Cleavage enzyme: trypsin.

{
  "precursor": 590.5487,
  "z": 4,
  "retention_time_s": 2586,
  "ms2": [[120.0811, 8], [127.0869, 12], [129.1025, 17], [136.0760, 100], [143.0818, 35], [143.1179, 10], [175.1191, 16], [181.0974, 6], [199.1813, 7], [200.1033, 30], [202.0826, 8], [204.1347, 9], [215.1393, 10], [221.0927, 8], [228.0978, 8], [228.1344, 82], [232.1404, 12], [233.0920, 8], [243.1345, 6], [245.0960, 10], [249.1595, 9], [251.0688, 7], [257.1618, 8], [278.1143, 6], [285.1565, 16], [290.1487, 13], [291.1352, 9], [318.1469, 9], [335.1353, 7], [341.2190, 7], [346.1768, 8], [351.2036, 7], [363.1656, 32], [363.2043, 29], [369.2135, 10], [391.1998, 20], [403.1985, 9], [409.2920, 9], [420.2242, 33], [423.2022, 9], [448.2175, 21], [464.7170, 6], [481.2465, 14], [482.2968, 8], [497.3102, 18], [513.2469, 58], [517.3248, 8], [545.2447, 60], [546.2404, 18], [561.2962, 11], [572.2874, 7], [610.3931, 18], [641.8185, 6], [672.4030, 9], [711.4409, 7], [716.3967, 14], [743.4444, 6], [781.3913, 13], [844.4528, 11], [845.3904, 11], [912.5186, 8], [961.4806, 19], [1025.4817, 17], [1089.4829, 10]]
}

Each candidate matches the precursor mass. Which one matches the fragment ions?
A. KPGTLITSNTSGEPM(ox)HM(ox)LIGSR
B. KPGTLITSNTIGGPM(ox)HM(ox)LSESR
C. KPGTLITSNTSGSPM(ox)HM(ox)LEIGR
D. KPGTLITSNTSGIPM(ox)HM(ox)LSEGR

Answer: D
The number of matched b and y ions is 6 for A, 7 for B, 7 for C and 14 for D.

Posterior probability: 99%
Interpreted peaks:
545.2447: y9(2+)
513.2469: y9-64(2+)
448.2175: y4
391.1998: y7-64(2+)
610.3931: b6
497.3102: b5
1025.4817: y9-64
175.1191: y1
781.3913: y7-64
232.1404: y2
845.3904: y7
561.2962: y5
369.2135: int PGTL
1089.4829: y9
423.2022: y7(2+)
249.1595: b5(2+)
482.2968: int PGTLI
912.5186: b9
711.4409: b7
181.0974: y3(2+)